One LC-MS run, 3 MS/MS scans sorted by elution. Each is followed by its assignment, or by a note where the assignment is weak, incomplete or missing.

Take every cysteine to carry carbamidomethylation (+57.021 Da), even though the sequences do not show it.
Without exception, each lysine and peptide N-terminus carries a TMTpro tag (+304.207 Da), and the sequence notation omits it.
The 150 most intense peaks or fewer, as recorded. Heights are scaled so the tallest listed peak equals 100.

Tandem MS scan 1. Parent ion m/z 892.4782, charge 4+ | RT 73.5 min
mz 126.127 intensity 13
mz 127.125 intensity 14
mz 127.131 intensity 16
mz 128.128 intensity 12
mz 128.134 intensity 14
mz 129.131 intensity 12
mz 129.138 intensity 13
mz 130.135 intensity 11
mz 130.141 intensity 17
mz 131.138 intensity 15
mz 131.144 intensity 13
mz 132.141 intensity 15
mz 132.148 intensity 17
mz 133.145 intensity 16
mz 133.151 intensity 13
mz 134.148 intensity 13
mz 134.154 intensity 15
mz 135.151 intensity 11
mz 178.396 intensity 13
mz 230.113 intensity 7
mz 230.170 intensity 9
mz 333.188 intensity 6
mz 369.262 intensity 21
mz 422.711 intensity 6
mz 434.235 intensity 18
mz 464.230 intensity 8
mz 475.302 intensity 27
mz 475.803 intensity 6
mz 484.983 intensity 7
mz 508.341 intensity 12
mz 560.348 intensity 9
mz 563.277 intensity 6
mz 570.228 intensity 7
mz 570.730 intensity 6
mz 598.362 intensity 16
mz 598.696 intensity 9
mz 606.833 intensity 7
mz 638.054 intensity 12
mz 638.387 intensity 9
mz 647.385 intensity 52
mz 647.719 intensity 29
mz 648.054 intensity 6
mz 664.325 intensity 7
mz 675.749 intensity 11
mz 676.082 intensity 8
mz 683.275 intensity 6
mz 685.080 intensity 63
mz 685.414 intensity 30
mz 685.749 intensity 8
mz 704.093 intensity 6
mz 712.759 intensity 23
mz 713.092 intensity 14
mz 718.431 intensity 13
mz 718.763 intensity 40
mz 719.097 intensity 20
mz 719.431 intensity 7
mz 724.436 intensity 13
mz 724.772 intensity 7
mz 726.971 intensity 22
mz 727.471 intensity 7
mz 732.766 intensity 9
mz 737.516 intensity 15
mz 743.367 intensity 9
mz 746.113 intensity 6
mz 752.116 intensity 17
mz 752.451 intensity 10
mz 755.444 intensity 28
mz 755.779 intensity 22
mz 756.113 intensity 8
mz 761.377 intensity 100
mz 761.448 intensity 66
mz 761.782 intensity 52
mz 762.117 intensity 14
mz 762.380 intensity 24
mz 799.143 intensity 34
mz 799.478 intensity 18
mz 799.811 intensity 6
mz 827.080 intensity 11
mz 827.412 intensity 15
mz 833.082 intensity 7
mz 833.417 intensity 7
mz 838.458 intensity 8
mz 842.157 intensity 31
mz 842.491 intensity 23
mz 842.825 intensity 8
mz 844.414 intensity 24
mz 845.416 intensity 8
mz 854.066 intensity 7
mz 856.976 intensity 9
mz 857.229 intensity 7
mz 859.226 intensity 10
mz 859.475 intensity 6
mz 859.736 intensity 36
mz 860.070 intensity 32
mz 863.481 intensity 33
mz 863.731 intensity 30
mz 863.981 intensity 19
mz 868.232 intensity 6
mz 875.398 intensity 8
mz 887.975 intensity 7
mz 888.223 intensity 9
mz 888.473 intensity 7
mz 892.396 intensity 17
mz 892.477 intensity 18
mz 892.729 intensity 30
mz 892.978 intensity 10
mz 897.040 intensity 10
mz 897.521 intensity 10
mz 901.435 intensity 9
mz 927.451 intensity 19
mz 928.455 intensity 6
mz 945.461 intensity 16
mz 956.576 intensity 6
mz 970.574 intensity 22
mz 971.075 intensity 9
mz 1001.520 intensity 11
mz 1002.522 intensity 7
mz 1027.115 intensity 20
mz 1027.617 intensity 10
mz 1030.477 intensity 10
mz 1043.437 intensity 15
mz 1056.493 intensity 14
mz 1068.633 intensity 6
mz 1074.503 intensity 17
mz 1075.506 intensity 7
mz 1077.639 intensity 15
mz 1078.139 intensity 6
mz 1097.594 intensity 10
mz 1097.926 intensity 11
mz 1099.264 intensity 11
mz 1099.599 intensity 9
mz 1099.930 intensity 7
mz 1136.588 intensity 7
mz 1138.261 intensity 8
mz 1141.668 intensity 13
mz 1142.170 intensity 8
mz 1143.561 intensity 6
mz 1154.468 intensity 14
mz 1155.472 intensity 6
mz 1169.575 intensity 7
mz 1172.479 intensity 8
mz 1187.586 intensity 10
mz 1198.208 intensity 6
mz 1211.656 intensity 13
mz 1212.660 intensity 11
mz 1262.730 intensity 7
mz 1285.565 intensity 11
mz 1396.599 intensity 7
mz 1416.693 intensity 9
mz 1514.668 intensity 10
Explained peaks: [(333.188, "y_3+ +ASR"), (434.235, "y_4+ +T"), (563.277, "y_5+ +E"), (664.325, "y_6+ +T"), (761.377, "y_7+ +P"), (1043.437, "y_9+ +TT[Phospho]"), (1172.479, "y_10+ +E"), (1285.565, "y_11+ +I"), (1514.668, "y_13+ +TQ"), (737.516, "b_1+ +K"), (369.262, "b_1++"), (475.302, "b_3++ +PD"), (726.971, "b_5++ +AK"), (484.983, "b_5+++"), (560.348, "b_7+++ +PE"), (897.040, "b_8++ +N"), (598.362, "b_8+++"), (970.574, "b_9++ +F"), (647.385, "b_9+++"), (1027.115, "b_10++ +I"), (685.080, "b_10+++"), (1077.639, "b_11++ +T"), (718.763, "b_11+++"), (1141.668, "b_12++ +Q"), (761.448, "b_12+++"), (1198.208, "b_13++ +I"), (799.143, "b_13+++"), (1262.730, "b_14++ +E"), (842.157, "b_14+++"), (743.367, "y_7-H2O+"), (844.414, "y_8-H3PO4+"), (422.711, "y_8-H3PO4++"), (945.461, "y_9-H3PO4+"), (1074.503, "y_10-H3PO4+"), (1154.468, "y_10-H2O+"), (1187.586, "y_11-H3PO4+"), (1396.599, "y_12-NH3+"), (1416.693, "y_13-H3PO4+"), (1068.633, "b_11-H2O++"), (887.975, "p-H2O++++"), (888.223, "p-NH3++++"), (892.477, "p++++"), (230.113, "internal TQ"), (126.127, "reporter"), (127.125, "reporter"), (127.131, "reporter"), (128.128, "reporter"), (128.134, "reporter"), (129.131, "reporter"), (129.138, "reporter"), (130.135, "reporter"), (130.141, "reporter"), (131.138, "reporter"), (131.144, "reporter"), (132.141, "reporter"), (132.148, "reporter"), (133.145, "reporter"), (133.151, "reporter"), (134.148, "reporter"), (134.154, "reporter"), (135.151, "reporter"), (475.803, "b_3++ 13C"), (598.696, "b_8+++ 13C"), (647.719, "b_9+++ 13C"), (648.054, "b_9+++ 13C2"), (685.414, "b_10+++ 13C"), (685.749, "b_10+++ 13C2"), (719.097, "b_11+++ 13C"), (719.431, "b_11+++ 13C2"), (727.471, "b_5++ 13C"), (761.782, "b_12+++ 13C"), (762.117, "b_12+++ 13C2"), (799.478, "b_13+++ 13C"), (799.811, "b_13+++ 13C2"), (842.491, "b_14+++ 13C"), (842.825, "b_14+++ 13C2"), (845.416, "y_8-H3PO4+ 13C"), (888.473, "p-NH3++++ 13C"), (892.729, "p++++ 13C"), (892.978, "p++++ 13C2"), (971.075, "b_9++ 13C"), (1027.617, "b_10++ 13C"), (1075.506, "y_10-H3PO4+ 13C"), (1078.139, "b_11++ 13C"), (1142.170, "b_12++ 13C"), (1155.472, "y_10-H2O+ 13C")]
Call: KPDAKPENFITQIETT[Phospho]PTETASR (99%)
Mods: phosphorylation on T16
Share of listed intensity explained: 65%

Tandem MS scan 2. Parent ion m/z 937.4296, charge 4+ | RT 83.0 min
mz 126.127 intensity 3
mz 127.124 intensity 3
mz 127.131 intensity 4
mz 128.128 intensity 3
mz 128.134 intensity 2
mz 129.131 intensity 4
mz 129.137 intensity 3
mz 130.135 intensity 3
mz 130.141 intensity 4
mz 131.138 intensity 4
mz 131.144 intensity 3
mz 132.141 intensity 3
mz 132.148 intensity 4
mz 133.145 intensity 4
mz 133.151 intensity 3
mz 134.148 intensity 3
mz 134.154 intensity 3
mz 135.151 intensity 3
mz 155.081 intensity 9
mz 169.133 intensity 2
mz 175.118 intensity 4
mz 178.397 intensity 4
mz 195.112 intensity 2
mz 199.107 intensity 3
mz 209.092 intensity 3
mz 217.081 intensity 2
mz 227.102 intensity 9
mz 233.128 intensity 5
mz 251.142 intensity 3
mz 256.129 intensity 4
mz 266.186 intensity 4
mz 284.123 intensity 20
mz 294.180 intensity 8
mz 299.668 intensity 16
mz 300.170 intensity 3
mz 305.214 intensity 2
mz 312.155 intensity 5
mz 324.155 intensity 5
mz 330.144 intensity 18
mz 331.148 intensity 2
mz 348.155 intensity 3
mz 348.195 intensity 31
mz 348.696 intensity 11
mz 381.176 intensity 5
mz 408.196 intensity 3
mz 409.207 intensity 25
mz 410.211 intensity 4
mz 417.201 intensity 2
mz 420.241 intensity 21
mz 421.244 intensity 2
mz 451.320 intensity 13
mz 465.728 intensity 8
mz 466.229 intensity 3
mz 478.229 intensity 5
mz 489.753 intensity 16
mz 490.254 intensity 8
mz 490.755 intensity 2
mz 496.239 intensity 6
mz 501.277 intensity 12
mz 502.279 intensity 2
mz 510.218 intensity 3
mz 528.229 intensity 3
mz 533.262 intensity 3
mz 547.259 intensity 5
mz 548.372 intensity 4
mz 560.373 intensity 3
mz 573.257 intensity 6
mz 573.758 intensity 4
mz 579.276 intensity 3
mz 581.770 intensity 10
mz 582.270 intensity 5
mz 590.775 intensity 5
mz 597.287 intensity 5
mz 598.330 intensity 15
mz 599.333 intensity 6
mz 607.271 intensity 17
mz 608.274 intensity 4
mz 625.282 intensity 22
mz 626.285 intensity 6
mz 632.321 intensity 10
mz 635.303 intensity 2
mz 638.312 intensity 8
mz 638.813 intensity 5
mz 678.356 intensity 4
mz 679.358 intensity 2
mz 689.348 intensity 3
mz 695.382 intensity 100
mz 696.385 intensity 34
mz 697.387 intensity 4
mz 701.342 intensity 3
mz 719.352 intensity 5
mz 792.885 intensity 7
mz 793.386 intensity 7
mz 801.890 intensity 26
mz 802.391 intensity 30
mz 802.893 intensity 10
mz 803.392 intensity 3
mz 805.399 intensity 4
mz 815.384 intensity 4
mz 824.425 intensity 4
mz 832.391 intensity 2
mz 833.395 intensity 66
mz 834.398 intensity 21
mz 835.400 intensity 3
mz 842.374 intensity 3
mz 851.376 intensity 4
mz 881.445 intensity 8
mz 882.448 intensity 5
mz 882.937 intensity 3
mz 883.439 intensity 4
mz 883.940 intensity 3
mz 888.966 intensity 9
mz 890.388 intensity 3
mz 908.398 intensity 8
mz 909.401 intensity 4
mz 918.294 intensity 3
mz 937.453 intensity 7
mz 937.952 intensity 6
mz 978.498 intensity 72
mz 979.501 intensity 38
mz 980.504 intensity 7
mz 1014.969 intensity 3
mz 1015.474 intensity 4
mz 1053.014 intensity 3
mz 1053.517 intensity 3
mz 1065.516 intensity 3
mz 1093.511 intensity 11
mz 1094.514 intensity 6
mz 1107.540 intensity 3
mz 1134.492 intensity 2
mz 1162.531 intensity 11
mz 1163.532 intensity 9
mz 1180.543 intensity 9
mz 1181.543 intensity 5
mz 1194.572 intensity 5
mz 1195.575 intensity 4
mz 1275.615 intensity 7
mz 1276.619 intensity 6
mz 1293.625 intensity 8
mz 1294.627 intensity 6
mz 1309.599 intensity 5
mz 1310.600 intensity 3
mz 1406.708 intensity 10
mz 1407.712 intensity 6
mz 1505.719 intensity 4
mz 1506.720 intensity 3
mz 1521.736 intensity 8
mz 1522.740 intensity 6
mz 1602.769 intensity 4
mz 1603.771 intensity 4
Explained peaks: [(175.118, "y_1+ +R"), (501.277, "y_5+"), (251.142, "y_5++"), (598.330, "y_6+ +P"), (299.668, "y_6++"), (695.382, "y_7+ +P"), (348.195, "y_7++"), (824.425, "y_8+ +E"), (881.445, "y_9+ +G"), (978.498, "y_10+ +P"), (489.753, "y_10++"), (1107.540, "y_11+ +E"), (1194.572, "y_12+ +S"), (1309.599, "y_13+ +D"), (1505.719, "y_15+ +PV"), (1602.769, "y_16+ +P"), (801.890, "y_16++"), (420.241, "b_1+ +D"), (632.321, "b_3+ +PD"), (719.352, "b_4+ +S"), (833.395, "b_5+ +N"), (1093.511, "b_7+ +PY"), (1180.543, "b_8+ +S"), (1293.625, "b_9+ +L"), (1406.708, "b_10+ +L"), (1521.736, "b_11+ +D"), (678.356, "y_7-NH3+"), (792.885, "y_16-H2O++"), (701.342, "b_4-H2O+"), (815.384, "b_5-H2O+"), (1162.531, "b_8-H2O+"), (1275.615, "b_9-H2O+"), (805.399, "a_5+"), (1065.516, "a_7+"), (155.081, "internal PG"), (195.112, "internal PP"), (199.107, "internal EP-CO"), (209.092, "internal EP-H2O"), (217.081, "internal DT"), (227.102, "internal EP"), (256.129, "internal PAS"), (284.123, "internal EPG"), (294.180, "internal PPV"), (312.155, "internal PVD"), (324.155, "internal PEP"), (330.144, "internal PYS-H2O"), (348.155, "internal PYS"), (381.176, "internal PGEP"), (409.207, "internal PPVD"), (478.229, "internal PGEPP"), (496.239, "internal PPVDS"), (528.229, "internal PVDSE"), (625.282, "internal PPVDSE"), (635.303, "internal PEPPVD"), (689.348, "internal PYSLLD"), (305.214, "intact tag"), (126.127, "reporter"), (127.124, "reporter"), (127.131, "reporter"), (128.128, "reporter"), (128.134, "reporter"), (129.131, "reporter"), (129.137, "reporter"), (130.135, "reporter"), (130.141, "reporter"), (131.138, "reporter"), (131.144, "reporter"), (132.141, "reporter"), (132.148, "reporter"), (133.145, "reporter"), (133.151, "reporter"), (134.148, "reporter"), (134.154, "reporter"), (135.151, "reporter"), (300.170, "y_6++ 13C"), (331.148, "internal PYS-H2O 13C"), (348.696, "y_7++ 13C"), (410.211, "internal PPVD 13C"), (421.244, "b_1+ 13C"), (490.254, "y_10++ 13C"), (490.755, "y_10++ 13C2"), (502.279, "y_5+ 13C"), (599.333, "y_6+ 13C"), (626.285, "internal PPVDSE 13C"), (679.358, "y_7-NH3+ 13C"), (696.385, "y_7+ 13C"), (697.387, "y_7+ 13C2"), (793.386, "y_16-H2O++ 13C"), (802.391, "y_16++ 13C"), (802.893, "y_16++ 13C2"), (803.392, "y_16++ 13C3"), (834.398, "b_5+ 13C"), (835.400, "b_5+ 13C2"), (882.448, "y_9+ 13C"), (979.501, "y_10+ 13C"), (980.504, "y_10+ 13C2"), (1094.514, "b_7+ 13C"), (1163.532, "b_8-H2O+ 13C"), (1181.543, "b_8+ 13C"), (1195.575, "y_12+ 13C"), (1276.619, "b_9-H2O+ 13C"), (1294.627, "b_9+ 13C"), (1310.600, "y_13+ 13C"), (1407.712, "b_10+ 13C"), (1506.720, "y_15+ 13C"), (1522.740, "b_11+ 13C"), (1603.771, "y_16+ 13C")]
Call: DPDSNPYSLLDTS[Phospho]EPEPPVDSEPGEPPPASAR (75%) or DPDSNPYSLLDT[Phospho]SEPEPPVDSEPGEPPPASAR (25%)

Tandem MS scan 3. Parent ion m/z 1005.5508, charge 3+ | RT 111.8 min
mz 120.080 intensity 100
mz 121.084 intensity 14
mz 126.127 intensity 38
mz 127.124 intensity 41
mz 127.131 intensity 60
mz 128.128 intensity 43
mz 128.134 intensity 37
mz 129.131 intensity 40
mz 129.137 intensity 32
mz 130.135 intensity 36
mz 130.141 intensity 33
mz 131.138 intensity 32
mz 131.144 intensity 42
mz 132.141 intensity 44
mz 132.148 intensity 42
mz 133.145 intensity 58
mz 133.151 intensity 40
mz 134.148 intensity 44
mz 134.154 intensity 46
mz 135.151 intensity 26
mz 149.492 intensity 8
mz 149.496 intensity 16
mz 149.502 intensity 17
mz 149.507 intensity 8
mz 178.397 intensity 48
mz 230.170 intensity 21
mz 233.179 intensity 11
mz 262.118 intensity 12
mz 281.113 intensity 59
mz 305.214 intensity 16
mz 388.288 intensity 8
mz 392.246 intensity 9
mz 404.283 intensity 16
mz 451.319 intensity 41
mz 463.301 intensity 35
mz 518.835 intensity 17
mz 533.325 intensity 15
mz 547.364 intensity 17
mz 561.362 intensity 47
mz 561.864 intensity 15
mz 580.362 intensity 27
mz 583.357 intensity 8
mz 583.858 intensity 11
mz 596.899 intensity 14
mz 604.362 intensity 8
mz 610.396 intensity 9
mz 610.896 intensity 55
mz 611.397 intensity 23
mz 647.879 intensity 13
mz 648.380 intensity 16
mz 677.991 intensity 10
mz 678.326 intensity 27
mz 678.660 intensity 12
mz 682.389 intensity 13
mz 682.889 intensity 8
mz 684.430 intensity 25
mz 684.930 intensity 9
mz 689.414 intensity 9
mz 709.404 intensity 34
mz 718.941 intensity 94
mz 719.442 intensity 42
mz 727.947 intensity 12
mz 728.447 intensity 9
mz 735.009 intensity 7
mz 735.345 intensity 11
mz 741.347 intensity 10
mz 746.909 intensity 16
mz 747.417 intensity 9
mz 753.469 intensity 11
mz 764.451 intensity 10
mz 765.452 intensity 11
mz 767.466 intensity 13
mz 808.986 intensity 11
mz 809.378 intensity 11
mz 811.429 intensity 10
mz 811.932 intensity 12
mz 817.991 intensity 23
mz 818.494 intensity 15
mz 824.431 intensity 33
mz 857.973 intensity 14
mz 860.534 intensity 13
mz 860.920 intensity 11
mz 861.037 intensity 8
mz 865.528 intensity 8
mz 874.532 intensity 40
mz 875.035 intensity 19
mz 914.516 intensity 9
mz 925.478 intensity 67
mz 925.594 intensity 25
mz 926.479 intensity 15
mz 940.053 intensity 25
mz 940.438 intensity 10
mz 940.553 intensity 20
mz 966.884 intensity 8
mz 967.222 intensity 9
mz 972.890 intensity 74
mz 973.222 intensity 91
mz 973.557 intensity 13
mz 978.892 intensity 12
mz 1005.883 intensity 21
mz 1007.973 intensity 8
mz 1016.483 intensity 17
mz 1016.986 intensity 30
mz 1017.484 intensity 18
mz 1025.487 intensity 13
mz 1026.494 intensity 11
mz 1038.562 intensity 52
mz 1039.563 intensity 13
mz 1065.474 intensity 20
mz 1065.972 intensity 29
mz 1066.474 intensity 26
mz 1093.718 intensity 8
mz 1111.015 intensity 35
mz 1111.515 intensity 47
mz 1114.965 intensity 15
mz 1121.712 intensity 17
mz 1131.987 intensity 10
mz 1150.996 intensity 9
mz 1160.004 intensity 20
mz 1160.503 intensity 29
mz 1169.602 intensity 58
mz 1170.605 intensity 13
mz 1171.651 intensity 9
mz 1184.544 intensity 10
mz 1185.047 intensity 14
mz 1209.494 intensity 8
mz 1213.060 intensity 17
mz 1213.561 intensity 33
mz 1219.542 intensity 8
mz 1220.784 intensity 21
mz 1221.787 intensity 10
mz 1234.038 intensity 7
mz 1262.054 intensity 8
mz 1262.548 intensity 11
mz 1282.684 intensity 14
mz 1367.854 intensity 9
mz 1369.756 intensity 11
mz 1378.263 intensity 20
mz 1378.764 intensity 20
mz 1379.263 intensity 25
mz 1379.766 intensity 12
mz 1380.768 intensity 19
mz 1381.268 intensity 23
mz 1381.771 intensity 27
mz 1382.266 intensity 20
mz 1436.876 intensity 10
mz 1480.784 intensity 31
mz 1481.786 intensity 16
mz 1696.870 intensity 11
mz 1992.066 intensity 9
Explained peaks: [(451.319, "y_1+ +K"), (580.362, "y_2+ +E"), (709.404, "y_3+ +E"), (824.431, "y_4+ +D"), (925.478, "y_5+ +T"), (1038.562, "y_6+ +L"), (1169.602, "y_7+ +M"), (1282.684, "y_8+ +L"), (1480.784, "y_10+ +PT"), (392.246, "b_1+ +S"), (925.594, "b_3+ +TK"), (463.301, "b_3++"), (1121.712, "b_5+ +PV"), (561.362, "b_5++"), (1220.784, "b_6+ +V"), (610.896, "b_6++"), (1367.854, "b_7+ +F"), (684.430, "b_7++"), (1696.870, "y_12-H3PO4+"), (1992.066, "y_15-H3PO4+"), (1436.876, "b_8-H3PO4+"), (718.941, "b_8-H3PO4++"), (767.466, "b_9-H3PO4++"), (817.991, "b_10-H3PO4++"), (857.973, "b_10-H2O++"), (874.532, "b_11-H3PO4++"), (914.516, "b_11-H2O++"), (940.053, "b_12-H3PO4++"), (1093.718, "a_5+"), (972.890, "p-H3PO4+++"), (120.080, "imm F"), (305.214, "intact tag"), (126.127, "reporter"), (127.124, "reporter"), (127.131, "reporter"), (128.128, "reporter"), (128.134, "reporter"), (129.131, "reporter"), (129.137, "reporter"), (130.135, "reporter"), (130.141, "reporter"), (131.138, "reporter"), (131.144, "reporter"), (132.141, "reporter"), (132.148, "reporter"), (133.145, "reporter"), (133.151, "reporter"), (134.148, "reporter"), (134.154, "reporter"), (135.151, "reporter"), (121.084, "imm F 13C"), (561.864, "b_5++ 13C"), (611.397, "b_6++ 13C"), (684.930, "b_7++ 13C"), (719.442, "b_8-H3PO4++ 13C"), (818.494, "b_10-H3PO4++ 13C"), (875.035, "b_11-H3PO4++ 13C"), (926.479, "y_5+ 13C"), (940.553, "b_12-H3PO4++ 13C"), (973.222, "p-H3PO4+++ 13C"), (973.557, "p-H3PO4+++ 13C2"), (1039.563, "y_6+ 13C"), (1170.605, "y_7+ 13C"), (1221.787, "b_6+ 13C"), (1481.786, "y_10+ 13C")]
Call: STKPVVFS[Phospho]PTLMLTDEEK (99%)
Mods: phosphorylation on S8
Share of listed intensity explained: 61%
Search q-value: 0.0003

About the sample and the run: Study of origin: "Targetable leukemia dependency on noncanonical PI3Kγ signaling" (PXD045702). Sample source (organism): Homo sapiens. Urea lysis, reduction/alkylation, LysC/trypsin digestion, TMTpro-18plex labelling, Fe-NTA phosphopeptide enrichment (mini-phos), StageTip desalting; nanoLC on Accucore C18 column, Orbitrap Fusion Lumos with FAIMSpro, high-resolution MS2. Experimental condition: extract: phosphopeptide enrichment (Fe-NTA). The peptides result from digestion with trypsin. Spectra were recorded on Orbitrap Fusion Lumos using HCD fragmentation.